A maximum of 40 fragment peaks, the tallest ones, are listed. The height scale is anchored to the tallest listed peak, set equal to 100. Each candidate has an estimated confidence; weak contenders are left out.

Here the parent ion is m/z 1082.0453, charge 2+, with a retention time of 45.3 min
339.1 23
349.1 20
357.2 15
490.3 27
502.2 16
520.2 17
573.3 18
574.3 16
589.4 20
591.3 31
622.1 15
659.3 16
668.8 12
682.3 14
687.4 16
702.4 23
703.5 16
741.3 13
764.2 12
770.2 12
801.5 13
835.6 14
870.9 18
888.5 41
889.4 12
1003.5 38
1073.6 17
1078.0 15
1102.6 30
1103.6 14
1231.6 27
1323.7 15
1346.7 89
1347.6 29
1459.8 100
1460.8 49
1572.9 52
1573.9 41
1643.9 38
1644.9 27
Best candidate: ELNYAIIDEVDSVLVDEAR (firm)
PTMs: none
Chemical formula: C94H151N23O35
Calculated monoisotopic mass: 2162.0743 Da
Error: +0.8 ppm
Bond coverage: 13 of 18
Observed mass: 2162.076 Da
Order taken from the database: E1-N3, D16-R19
Peak assignments: 339.1 b3-18, 357.2 b3, 490.3 y4, 502.2 b4-18, 520.2 b4, 573.3 b5-18, 589.4 y5, 591.3 b5, 687.4 b6-17, 702.4 y6, 801.5 y7, 888.5 y8, 889.4 y8 isotope, 1003.5 y9, 1102.6 y10, 1103.6 y10 isotope, 1231.6 y11, 1346.7 y12, 1347.6 y12 isotope, 1459.8 y13, 1460.8 y13 isotope, 1572.9 y14, 1573.9 y14 isotope, 1643.9 y15, 1644.9 y15 isotope

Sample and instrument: Conditions of this sample: organism: enrichment culture (Acetobacterium wieringae and Comamonas sp.); material: cells; medium: H2/bicarbonate minimal medium; treatment: isoprene; time: 10 days. Protease used: trypsin. MS instrument: Orbitrap Fusion Lumos | fragmentation: HCD. Fragment masses are of low resolution, good to about 0.5 m/z.